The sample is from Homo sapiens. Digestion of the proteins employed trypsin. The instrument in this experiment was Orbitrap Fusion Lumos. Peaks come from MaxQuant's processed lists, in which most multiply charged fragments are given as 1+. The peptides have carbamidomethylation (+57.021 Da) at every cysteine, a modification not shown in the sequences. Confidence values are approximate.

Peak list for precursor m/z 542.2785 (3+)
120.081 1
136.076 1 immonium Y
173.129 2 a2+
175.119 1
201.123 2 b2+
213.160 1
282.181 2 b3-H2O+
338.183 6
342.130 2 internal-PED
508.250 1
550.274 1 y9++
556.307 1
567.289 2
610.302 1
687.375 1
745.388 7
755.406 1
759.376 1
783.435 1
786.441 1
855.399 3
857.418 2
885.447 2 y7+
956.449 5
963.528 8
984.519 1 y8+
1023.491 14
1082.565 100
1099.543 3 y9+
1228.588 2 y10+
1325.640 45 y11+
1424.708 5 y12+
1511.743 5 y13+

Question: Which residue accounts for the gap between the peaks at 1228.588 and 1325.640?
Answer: A gap of 97.052 fits proline (P), residue mass 97.053.

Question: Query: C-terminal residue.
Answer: K, lysine.

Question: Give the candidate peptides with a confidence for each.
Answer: ISVPEDVYDK[Label:13C(6)15N(2)]GCVK[Label:13C(6)15N(2)]
ID confidence: 99%

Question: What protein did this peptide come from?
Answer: Acetyl-CoA carboxylase 2 (ACACB, O00763), residues 422 to 435.